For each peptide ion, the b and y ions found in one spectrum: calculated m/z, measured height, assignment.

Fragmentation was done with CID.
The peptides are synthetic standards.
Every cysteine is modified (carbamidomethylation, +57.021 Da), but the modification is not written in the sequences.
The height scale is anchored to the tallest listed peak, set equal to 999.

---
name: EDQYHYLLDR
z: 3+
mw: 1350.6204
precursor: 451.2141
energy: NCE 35
mz: [175.119, 202.119, 245.077, 258.661, 290.146, 337.132, 340.192, 373.135, 403.230, 408.722, 418.664, 475.206, 490.253, 516.314, 531.748, 536.199, 554.283, 589.262, 611.796, 673.258, 679.377, 816.436, 836.321, 949.405, 979.500]
intensity: [30, 51, 9, 14, 116, 18, 22, 6, 592, 405, 5, 7, 999, 49, 3, 3, 112, 16, 12, 3, 21, 1, 1, 1, 1]
label: ["y1", "y3^2", "b2", "y4^2", "y2", "b5^2", "y5^2", "b3", "y3", "y6^2", "b6^2", "b7^2", "y7^2", "y4", "b8^2", "b4", "y8^2", "b9^2", "y9^2", "b5", "y5", "y6", "b6", "b7", "y7"]

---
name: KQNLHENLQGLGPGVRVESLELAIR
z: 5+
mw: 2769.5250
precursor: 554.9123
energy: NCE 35
mz: [175.119, 180.124, 186.106, 207.787, 236.666, 250.801, 257.161, 288.203, 301.187, 311.177, 326.510, 357.729, 359.240, 369.196, 371.204, 388.204, 401.245, 425.898, 428.926, 444.905, 447.933, 472.324, 477.256, 480.284, 484.288, 489.262, 496.264, 499.291, 515.301, 529.286, 555.993, 581.802, 593.351, 598.679, 601.367, 614.343, 636.374, 638.344, 642.885, 657.357, 666.855, 671.396, 686.368, 714.451, 715.381, 717.402, 719.922, 724.062, 743.892, 748.433, 750.389, 793.426, 800.783, 801.483, 804.771, 804.975, 828.450, 833.486, 838.798, 864.432, 866.145, 871.476, 881.484, 897.515, 930.525, 977.516, 985.532, 1011.079, 1029.048, 1029.594, 1075.600, 1085.590, 1105.575, 1150.111, 1162.596, 1206.653, 1275.680, 1332.702]
intensity: [57, 4, 4, 2, 102, 3, 3, 185, 49, 7, 7, 34, 467, 25, 17, 63, 21, 166, 8, 311, 28, 501, 29, 956, 53, 56, 21, 751, 119, 60, 1, 430, 33, 33, 270, 38, 35, 678, 55, 323, 743, 65, 999, 111, 69, 16, 595, 459, 19, 541, 29, 21, 5, 12, 178, 178, 39, 30, 9, 7, 6, 9, 7, 4, 4, 6, 4, 3, 22, 22, 1, 1, 1, 5, 1, 1, 1, 1]
label: ["y1", "y3^2", "b3^2", "b5^3", "y4^2", "b6^3", "b2", "y2", "y5^2", "b5^2", "b8^3", "y6^2", "y3", "b9^3", "b3", "b10^3", "y7^2", "b11^3", "y11^3", "b12^3", "y12^3", "y4", "b13^3", "y13^3", "b4", "b8^2", "b14^3", "y14^3", "y9^2", "b15^3", "y16^3", "b10^2", "y10^2", "y17^3", "y5", "b17^3", "y18^3", "b11^2", "y11^2", "b18^3", "b12^2", "y12^2", "b19^3", "y6", "b13^2", "y20^3", "y13^2", "b20^3", "b14^2", "y14^2", "b6", "b15^2", "y22^3", "y7", "b22^3", "y15^2", "b23^3", "y16^2", "y23^3", "b7", "b24^3", "b16^2", "y24^3", "y17^2", "y8", "b8", "b18^2", "y19^2", "b19^2", "y9", "y20^2", "b20^2", "b9", "b21^2", "b10", "b22^2", "b11", "b12"]

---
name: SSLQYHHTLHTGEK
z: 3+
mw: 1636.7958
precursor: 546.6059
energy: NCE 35
mz: [167.092, 175.071, 276.155, 286.145, 288.155, 333.177, 342.687, 393.211, 416.214, 427.201, 434.225, 461.741, 477.725, 530.270, 571.283, 579.277, 602.797, 611.802, 675.831, 681.831, 684.367, 716.336, 732.373, 746.352, 775.889, 785.415, 853.395, 922.474, 954.443, 1059.533, 1067.527, 1204.586, 1222.596]
intensity: [1, 46, 16, 18, 23, 18, 4, 48, 39, 23, 51, 115, 57, 184, 95, 18, 193, 381, 489, 14, 51, 49, 999, 335, 142, 61, 26, 47, 1, 5, 10, 2, 5]
label: ["y3^2", "b2", "y2", "y5^2", "b3", "y3", "y6^2", "y7^2", "b4", "b7^2", "y4", "y8^2", "b8^2", "y9^2", "y5", "b5", "b10^2", "y10^2", "y11^2", "b12^2", "y6", "b6", "y12^2", "b13^2", "y13^2", "y7", "b7", "y8", "b8", "y9", "b9", "b10", "y10"]